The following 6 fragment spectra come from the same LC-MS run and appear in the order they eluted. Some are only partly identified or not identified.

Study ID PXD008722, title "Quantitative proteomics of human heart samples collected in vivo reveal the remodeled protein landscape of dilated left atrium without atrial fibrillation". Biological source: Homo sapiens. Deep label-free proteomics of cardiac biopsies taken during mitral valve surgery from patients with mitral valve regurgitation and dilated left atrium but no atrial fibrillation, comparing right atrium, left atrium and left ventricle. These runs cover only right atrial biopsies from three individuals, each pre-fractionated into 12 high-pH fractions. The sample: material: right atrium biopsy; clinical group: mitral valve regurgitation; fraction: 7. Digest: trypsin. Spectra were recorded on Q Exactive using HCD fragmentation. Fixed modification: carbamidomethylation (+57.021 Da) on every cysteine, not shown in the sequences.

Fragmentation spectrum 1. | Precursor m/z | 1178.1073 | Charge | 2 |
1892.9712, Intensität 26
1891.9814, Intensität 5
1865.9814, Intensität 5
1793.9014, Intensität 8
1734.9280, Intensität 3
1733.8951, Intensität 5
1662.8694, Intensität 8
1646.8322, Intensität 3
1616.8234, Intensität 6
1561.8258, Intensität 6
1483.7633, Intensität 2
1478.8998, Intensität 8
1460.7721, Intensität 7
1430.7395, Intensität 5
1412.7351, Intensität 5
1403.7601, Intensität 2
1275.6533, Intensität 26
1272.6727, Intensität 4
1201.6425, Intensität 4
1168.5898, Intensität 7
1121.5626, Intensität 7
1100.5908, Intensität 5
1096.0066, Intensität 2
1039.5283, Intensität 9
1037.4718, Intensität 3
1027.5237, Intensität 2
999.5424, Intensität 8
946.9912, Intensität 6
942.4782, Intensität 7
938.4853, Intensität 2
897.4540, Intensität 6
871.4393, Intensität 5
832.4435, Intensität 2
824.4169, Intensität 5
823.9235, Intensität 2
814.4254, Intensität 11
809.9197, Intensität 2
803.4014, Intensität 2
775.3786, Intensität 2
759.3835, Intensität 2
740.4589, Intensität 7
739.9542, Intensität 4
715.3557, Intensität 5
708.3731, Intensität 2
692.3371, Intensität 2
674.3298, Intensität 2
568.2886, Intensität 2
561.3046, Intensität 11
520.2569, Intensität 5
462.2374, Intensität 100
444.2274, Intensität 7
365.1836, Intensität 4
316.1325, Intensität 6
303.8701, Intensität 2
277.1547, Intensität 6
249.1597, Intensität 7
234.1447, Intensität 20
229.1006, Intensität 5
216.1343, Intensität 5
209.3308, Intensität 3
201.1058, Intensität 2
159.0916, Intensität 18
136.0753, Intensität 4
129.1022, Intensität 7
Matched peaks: y2 (234.14) | y3 (365.18) | y4 (462.24) | y5 (561.30) | y6 (708.37) | y7 (871.44) | y8 (942.48) | y11 (1275.65) | y12 (1403.76) | y13 (1460.77) | y14 (1561.83) | y15 (1662.87) | y16 (1733.90) | y18 (1891.98) | y19 2+ (1039.53) | b2 (277.15) | b4 (520.26) | b6 (692.34) | b13 (1412.74) | b14 (1483.76) | b15 (1646.83) | b15 2+ (823.92) | b16 (1793.90) | b16 2+ (897.45) | b17 (1892.97) | b17 2+ (946.99) | y1-H2O (129.10) | y2-H2O (216.13) | y4-H2O (444.23) | b6-H2O (674.33) | b7-H2O (775.38) | b17-NH3 2+ (938.49) | a2 (249.16) | precursor-H2O 2+ (1168.59) | int(PM-CO) (201.11) | int(PM) (229.10) | int(PMS) (316.13) | int(PHVAY) (568.29) | int(PHVAYF) (715.36) | immonium Y (136.08) | immonium W (159.09)
Assignment: IYWGTATTGKPHVAYFVPMSK via the M+1 peak - 0.99
Monoisotopic mass: 2353.1929 Da | Measured neutral mass: 2354.200 Da (M+1 peak)

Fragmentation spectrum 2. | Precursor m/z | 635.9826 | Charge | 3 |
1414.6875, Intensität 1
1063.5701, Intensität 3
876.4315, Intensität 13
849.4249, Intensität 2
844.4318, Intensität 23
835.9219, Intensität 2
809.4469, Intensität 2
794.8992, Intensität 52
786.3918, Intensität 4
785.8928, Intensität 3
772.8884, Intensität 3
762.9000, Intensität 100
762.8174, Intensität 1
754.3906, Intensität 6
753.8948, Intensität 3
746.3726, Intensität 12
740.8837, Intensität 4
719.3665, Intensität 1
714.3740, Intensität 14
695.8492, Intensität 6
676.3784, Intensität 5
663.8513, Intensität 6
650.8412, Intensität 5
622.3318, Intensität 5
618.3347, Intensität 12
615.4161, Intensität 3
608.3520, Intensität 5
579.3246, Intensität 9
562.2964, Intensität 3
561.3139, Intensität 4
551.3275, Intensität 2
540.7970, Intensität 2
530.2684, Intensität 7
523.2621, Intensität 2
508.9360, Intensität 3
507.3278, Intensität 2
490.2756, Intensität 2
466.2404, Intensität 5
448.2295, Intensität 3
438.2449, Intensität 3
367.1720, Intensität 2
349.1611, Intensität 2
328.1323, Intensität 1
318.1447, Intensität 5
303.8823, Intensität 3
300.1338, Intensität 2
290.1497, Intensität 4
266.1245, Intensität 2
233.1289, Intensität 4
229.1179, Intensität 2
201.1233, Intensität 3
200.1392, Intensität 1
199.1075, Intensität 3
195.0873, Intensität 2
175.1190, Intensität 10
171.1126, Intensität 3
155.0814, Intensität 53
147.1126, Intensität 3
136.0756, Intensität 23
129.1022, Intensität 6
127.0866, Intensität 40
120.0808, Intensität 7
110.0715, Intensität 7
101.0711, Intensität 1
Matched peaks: y1 (175.12) | y4 (579.32) | y5 (676.38) | y7 2+ (490.28) | y8 2+ (540.80) | y9 2+ (622.33) | y10 2+ (695.85) | y11 2+ (746.37) | y12 2+ (794.90) | y12 3+ (530.27) | y13 2+ (876.43) | b2 (155.08) | b3 (318.14) | y4-H2O (561.31) | y4-NH3 (562.30) | y8-NH3 (1063.57) | y10-CH4SO 2+ (663.85) | y11-CH4SO 2+ (714.37) | y12-CH4SO 2+ (762.90) | y12-H2O 2+ (785.89) | y12-NH3 2+ (786.39) | y13-CH4SO 2+ (844.43) | b3-H2O (300.13) | a2 (127.09) | a3 (290.15) | int(PT-CO) (171.11) | int(PT) (199.11) | immonium F (120.08) | immonium Y (136.08)
Assignment: GPYPTM[Oxidation]YTFRPW[Trp->Kynurenin]TIR - 0.85
Monoisotopic mass: 1904.9243 Da | Measured neutral mass: 1904.926 Da

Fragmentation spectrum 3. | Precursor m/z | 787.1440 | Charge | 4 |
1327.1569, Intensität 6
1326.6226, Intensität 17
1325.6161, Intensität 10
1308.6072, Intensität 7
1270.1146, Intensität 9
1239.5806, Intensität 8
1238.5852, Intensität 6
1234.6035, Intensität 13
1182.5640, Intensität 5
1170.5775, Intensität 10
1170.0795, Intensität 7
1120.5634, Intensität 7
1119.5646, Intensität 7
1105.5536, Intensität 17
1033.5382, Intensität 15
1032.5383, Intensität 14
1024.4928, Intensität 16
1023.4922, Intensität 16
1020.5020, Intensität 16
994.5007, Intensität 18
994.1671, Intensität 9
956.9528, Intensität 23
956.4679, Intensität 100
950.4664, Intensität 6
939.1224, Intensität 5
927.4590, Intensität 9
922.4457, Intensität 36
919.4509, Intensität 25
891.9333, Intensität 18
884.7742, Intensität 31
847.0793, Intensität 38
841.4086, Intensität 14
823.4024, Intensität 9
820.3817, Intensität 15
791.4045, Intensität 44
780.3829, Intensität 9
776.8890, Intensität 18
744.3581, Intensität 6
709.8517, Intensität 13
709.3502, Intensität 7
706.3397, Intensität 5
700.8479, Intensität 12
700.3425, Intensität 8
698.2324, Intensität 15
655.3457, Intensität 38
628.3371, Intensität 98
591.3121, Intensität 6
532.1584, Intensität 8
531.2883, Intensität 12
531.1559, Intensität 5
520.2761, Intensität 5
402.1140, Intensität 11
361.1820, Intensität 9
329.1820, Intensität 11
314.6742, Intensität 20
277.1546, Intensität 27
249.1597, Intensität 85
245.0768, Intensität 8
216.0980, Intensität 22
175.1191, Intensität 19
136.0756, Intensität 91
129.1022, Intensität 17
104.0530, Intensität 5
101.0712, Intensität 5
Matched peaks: y1 (175.12) | y12 2+ (655.35) | y15 2+ (776.89) | y16 2+ (841.41) | y17 2+ (891.93) | y19 2+ (1020.50) | y21 2+ (1105.55) | y22 2+ (1170.08) | y22 3+ (780.38) | y23 2+ (1234.60) | y23 3+ (823.40) | y24 2+ (1270.11) | y24 3+ (847.08) | y25 3+ (884.77) | y26 3+ (927.46) | y28 3+ (994.17) | b2 (277.15) | a2 (249.16) | int(SQ) (216.10) | int(ED) (245.08) | int(LSQ) (329.18) | immonium Q (101.07) | immonium Y (136.08) | y28 3+ isotope (994.50) | y22 2+ isotope (1170.58)
Assignment: YLSQLAEEGLKETEGADSPRPEDSGIVPR via the M+2 peak - 0.99
Monoisotopic mass: 3142.5419 Da | Measured neutral mass: 3144.547 Da (M+2 peak)

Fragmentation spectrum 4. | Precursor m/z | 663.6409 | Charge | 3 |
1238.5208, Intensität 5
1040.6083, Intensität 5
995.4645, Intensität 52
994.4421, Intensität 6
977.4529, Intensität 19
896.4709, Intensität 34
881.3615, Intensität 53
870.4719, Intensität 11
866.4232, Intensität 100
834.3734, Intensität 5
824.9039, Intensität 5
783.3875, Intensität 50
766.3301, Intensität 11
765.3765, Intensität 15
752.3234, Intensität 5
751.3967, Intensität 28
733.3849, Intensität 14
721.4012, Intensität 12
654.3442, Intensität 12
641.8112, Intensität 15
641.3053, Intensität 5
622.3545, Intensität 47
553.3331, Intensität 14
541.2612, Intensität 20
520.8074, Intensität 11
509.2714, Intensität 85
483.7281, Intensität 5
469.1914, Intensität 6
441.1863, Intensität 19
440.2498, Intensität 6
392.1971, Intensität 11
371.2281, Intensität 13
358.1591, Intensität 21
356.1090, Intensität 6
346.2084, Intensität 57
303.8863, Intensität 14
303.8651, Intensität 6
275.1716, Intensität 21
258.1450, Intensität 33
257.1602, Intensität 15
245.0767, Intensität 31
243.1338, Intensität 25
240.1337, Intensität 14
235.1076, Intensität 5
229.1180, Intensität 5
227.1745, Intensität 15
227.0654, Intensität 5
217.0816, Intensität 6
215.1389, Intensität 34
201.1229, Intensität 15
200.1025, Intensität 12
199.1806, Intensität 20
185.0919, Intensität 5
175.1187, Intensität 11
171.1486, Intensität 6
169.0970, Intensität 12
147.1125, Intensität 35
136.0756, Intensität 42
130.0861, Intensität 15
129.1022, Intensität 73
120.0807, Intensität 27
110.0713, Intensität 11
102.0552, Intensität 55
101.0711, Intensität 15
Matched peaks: y1 (147.11) | y2 (275.17) | y3 (346.21) | y4 (509.27) | y5 (622.35) | y6 (751.40) | y7 (866.42) | y8 (995.46) | b2 (243.13) | b3 (371.23) | b6 (766.33) | b7 (881.36) | b7 2+ (441.19) | b8 (994.44) | b10 (1238.52) | y1-H2O (129.10) | y1-NH3 (130.09) | y2-H2O (257.16) | y2-NH3 (258.15) | y6-H2O (733.38) | y8-H2O (977.45) | y14-H3PO4 2+ (824.90) | b4-H3PO4 (440.25) | b5-H3PO4 (553.33) | b7-H3PO4 (783.39) | b7-H3PO4 2+ (392.20) | b8-H3PO4 (896.47) | a2 (215.14) | int(AQ) (200.10) | int(ID-CO) (201.12) | int(ED-CO) (217.08) | int(ED-H2O) (227.07) | int(ID) (229.12) | int(YA) (235.11) | int(ED) (245.08) | int(DLE) (358.16) | immonium Q (101.07) | immonium E (102.06) | immonium Y (136.08)
Assignment: LEKS[Phospho]IDDLEDELYAQK - 0.98
Monoisotopic mass: 1987.9027 Da | Measured neutral mass: 1987.901 Da

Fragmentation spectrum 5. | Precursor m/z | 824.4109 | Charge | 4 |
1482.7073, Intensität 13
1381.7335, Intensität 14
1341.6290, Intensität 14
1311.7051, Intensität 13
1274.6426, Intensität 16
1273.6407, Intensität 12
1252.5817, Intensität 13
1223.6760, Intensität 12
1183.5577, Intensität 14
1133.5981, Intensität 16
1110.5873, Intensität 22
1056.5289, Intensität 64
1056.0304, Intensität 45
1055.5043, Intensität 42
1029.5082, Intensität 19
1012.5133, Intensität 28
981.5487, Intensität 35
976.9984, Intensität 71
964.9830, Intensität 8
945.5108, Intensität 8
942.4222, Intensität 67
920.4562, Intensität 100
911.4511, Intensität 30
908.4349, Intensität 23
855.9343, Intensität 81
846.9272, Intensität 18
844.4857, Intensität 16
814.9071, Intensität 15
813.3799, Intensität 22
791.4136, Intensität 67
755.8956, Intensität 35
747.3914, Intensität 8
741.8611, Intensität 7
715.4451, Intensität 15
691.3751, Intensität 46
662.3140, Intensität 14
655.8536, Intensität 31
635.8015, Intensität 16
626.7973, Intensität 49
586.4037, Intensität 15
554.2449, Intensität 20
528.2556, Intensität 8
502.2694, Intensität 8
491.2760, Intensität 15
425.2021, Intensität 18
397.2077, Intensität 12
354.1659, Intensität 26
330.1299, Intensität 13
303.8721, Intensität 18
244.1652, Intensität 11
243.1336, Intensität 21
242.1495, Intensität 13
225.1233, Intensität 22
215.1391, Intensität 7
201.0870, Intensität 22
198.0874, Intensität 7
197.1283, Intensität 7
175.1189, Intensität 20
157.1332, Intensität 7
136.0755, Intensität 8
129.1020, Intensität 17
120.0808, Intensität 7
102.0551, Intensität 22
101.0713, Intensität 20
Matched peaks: y1 (175.12) | y5 (586.40) | y6 (715.45) | y7 (844.49) | y8 (981.55) | y8 2+ (491.28) | y9 (1110.59) | y10 (1223.68) | y11 2+ (655.85) | y12 (1381.73) | y12 2+ (691.38) | y13 2+ (755.90) | y14 2+ (791.41) | y15 2+ (855.93) | y16 2+ (920.46) | y17 2+ (977.00) | y18 2+ (1012.51) | y15-H2O 2+ (846.93) | y16-H2O 2+ (911.45) | a1 (101.07) | int(EA) (201.09) | int(EL-CO) (215.14) | int(EL-H2O) (225.12) | int(LQ) (242.15) | int(EL) (243.13) | int(EEA) (330.13) | immonium E (102.06)
Assignment: QVEQ[Deamidated]EKSELQAALEEAEASLEHEEGKILR - 0.35 / Q[Deamidated]VEQEKSELQAALEEAEASLEHEEGKILR - 0.30 / QVEQEKSELQ[Deamidated]AALEEAEASLEHEEGKILR - 0.20
Measured neutral mass: 3293.614 Da

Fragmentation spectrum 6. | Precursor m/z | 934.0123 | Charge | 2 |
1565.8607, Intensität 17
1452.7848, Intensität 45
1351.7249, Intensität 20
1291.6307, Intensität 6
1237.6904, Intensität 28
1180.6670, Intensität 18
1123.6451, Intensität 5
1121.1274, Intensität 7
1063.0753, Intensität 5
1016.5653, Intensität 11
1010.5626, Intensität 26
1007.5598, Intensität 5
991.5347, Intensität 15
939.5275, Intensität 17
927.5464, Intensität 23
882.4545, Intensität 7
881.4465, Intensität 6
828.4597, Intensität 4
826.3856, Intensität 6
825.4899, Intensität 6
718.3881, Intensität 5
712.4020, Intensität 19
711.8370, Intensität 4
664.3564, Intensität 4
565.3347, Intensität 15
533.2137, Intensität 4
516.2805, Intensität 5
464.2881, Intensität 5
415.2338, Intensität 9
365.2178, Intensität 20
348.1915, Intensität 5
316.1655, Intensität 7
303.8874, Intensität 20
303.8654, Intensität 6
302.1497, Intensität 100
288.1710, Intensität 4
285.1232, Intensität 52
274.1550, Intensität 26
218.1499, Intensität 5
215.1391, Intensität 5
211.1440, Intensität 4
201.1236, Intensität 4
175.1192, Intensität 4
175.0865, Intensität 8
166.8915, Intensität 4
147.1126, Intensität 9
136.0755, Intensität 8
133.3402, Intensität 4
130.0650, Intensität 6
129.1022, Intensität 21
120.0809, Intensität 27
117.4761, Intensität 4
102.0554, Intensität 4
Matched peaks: y1 (147.11) | y2 (218.15) | y3 (365.22) | y4 (464.29) | y5 (565.33) | y6 (712.40) | y7 (825.49) | y8 (939.53) | y9 (1010.56) | y10 (1123.65) | y11 (1180.67) | y12 (1237.69) | y13 (1351.72) | y14 (1452.78) | y15 (1565.86) | b2 (302.15) | b3 (415.23) | b4 (516.28) | y1-H2O (129.10) | y2-NH3 (201.12) | y3-NH3 (348.19) | y14-NH3 2+ (718.39) | a2 (274.16) | int(IT) (215.14) | int(W[Oxidation]I-CO) (288.17) | int(W[Oxidation]I) (316.17) | immonium F (120.08)
Assignment: VW[Oxidation]ITNGGLANIFTVFAK - 0.75
Measured neutral mass: 1866.010 Da